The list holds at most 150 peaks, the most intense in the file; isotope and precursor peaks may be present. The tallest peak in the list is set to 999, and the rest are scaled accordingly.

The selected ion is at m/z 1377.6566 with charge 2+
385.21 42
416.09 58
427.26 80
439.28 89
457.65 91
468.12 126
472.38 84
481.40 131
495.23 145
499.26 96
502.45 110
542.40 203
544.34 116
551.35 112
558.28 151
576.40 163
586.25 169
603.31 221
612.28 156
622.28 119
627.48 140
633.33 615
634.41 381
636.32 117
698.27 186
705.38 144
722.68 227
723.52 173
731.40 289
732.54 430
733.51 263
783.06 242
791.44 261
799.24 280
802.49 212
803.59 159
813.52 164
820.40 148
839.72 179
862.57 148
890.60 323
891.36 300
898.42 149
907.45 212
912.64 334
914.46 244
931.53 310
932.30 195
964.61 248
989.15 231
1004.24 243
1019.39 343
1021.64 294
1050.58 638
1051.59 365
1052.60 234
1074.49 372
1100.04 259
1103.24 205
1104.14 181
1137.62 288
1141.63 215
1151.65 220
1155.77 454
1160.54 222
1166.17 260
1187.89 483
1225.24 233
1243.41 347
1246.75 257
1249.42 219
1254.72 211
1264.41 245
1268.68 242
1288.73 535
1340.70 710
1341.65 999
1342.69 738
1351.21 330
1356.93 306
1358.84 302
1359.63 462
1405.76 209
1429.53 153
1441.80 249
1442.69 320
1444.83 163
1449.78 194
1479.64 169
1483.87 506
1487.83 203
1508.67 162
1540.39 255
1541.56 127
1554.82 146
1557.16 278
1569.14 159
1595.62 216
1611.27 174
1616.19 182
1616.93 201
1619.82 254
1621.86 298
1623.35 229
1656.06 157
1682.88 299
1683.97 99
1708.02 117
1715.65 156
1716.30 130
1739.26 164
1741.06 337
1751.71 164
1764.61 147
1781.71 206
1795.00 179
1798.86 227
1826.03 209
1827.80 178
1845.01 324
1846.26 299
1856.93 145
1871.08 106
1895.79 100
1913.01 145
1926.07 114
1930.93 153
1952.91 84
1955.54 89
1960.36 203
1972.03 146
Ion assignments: 603.31 [y5], 731.40 [y6 +Q], 802.49 [y7 +A], 931.53 [y8 +E], 1246.75 [y11 +SN[Deamidated]L], 1359.63 [y12 +I], 1487.83 [y13 +Q], 1616.93 [y14 +E], 1187.89 [y20(2+)], 622.28 [b5], 1508.67 [b12], 1595.62 [b13 +S], 1952.91 [b16 +N[Deamidated]LE], 914.46 [y8-NH3], 1141.63 [y10-H2O], 1249.42 [b10-H2O]
Proposed peptide: YC[Carbamidomethyl]GQLQM[Oxidation]IQEQISN[Deamidated]LEAQITDVR [55%] / YC[Carbamidomethyl]GQLQM[Oxidation]IQEQISNLEAQ[Deamidated]ITDVR [5%] / other [40%]
The site of the modification is ambiguous.

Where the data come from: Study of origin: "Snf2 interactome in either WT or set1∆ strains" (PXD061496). Taxonomy: Saccharomyces cerevisiae. Conditions of this sample: material: Snf2-GFP affinity purification; extract: GFP nanobody pull-down, in-gel trypsin digest. The sample was digested using trypsin. Mass spectrometer used: Orbitrap Fusion. Low-resolution MS/MS; allow 0.5 m/z on fragment masses.